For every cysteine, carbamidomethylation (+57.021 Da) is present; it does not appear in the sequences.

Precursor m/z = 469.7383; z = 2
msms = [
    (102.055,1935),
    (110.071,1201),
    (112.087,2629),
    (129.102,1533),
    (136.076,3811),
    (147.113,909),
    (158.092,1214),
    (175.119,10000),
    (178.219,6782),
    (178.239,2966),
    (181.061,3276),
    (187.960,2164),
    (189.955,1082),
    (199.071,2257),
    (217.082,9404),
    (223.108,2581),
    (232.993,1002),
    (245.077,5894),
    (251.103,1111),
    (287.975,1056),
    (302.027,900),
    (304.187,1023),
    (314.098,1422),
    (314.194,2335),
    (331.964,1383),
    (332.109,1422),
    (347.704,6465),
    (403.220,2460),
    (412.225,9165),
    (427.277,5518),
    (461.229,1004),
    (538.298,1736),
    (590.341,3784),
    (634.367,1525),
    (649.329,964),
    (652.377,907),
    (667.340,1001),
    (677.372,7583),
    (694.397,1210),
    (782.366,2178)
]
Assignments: 102.055 E immonium, 112.087 R-NH3 immonium, 136.076 Y immonium, 158.092 y1-NH3, 175.119 y1, 217.082 a2, 223.108 internal SY-CO, 245.077 b2, 251.103 internal SY, 304.187 y4 2+, 314.098 b3-H2O, 314.194 y2-NH3, 332.109 b3, 347.704 y5 2+, 403.220 y6-H2O 2+, 412.225 y6 2+, 427.277 y3-NH3, 461.229 parent-NH3 2+, 590.341 y4-NH3, 677.372 y5-NH3, 694.397 y5
Hits:
  DESYLRR, 95%
Molecular formula: C39H63N13O14; Monoisotopic mass: 937.4617 Da; Error: +0.3 ppm; Explained intensity: 70%; Bonds covered: 4 of 6; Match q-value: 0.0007; Residues whose order the peaks leave open: Y4-R6

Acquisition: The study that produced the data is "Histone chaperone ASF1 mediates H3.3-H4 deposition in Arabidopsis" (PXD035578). organism=Arabidopsis thaliana. The sample: strain: Col-0; method: IP-MS, 140 min gradient, Orbitrap. Digestion: trypsin. MS2 fragmentation method: HCD.